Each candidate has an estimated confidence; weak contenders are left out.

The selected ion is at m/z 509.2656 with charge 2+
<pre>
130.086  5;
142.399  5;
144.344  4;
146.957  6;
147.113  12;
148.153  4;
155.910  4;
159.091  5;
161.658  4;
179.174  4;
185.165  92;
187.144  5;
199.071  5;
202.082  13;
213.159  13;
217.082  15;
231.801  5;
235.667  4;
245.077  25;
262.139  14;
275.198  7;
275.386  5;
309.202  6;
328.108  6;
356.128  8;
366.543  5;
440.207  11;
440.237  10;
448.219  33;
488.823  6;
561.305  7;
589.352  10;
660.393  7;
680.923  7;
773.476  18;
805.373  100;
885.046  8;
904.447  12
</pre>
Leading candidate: LVDEIWDK (prob. 99%)
Elemental formula: C47H72N10O15 | Calculated monoisotopic mass: 1016.5179 Da | Bonds covered: 6 of 7 | Precursor neutral mass: 1016.517 Da
Annotation:
ion	m/z
y1-NH3	130.086
y1	147.113
immonium W	159.091
a2	185.165
b2	213.159
internal DE-CO	217.082
internal DE	245.077
y2	262.139
y3	448.219
y4	561.305
y6	805.373
y7	904.447

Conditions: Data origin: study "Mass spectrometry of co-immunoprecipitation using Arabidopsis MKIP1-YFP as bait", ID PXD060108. organism=Arabidopsis thaliana. Sample details: strain: Col-0; extract: anti-YFP co-immunoprecipitate. The proteins had been digested by trypsin. Instrument used: Q Exactive. Where isotope peaks gave a fragment's charge, it was converted to its singly charged m/z.